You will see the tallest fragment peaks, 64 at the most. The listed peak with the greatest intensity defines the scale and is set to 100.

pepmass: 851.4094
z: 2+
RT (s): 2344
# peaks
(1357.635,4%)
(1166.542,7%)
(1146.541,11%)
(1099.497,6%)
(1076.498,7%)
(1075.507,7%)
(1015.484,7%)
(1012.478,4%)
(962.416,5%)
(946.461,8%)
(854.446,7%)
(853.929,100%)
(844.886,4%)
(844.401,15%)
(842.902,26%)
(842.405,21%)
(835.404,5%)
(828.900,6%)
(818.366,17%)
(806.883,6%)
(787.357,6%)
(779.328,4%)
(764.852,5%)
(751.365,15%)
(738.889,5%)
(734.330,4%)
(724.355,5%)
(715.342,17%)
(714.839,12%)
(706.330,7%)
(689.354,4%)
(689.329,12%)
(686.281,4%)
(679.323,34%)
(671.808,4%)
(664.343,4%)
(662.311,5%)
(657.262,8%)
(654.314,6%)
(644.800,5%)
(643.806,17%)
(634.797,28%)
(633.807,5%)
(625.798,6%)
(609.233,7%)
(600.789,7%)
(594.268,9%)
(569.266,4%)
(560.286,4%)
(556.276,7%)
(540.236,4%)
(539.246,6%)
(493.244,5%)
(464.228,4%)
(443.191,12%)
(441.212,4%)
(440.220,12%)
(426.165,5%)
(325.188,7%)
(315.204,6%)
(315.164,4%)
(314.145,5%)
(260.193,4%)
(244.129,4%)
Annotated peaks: int(ANQ) (314.145), b4-NH3 (426.165), b4 (443.191), b5-NH3 (539.246), b5 (556.276), y4 (560.286), y5 (689.329), y12²⁺ (751.365), y6 (818.366), precursor-H2O²⁺ (842.405), precursor-NH3²⁺ (842.902), y7 (946.461), y8 (1075.507), y9 (1146.541)
Suggested sequence: EANQLAEKEEFEHK (confidence 99%)
Molecular formula: C73H112N20O27
Precursor error: +2.2 ppm
Backbone bonds with an ion: 8 of 13
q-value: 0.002
Observed mass: 1700.804 Da

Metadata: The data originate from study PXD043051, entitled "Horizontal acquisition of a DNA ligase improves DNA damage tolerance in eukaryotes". Sample: Adineta vaga. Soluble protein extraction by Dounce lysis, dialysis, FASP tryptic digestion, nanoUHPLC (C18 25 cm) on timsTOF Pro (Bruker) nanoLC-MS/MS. Conditions of this sample: material: whole animal soluble protein extract. The protease here was trypsin. The instrument used was timsTOF Pro.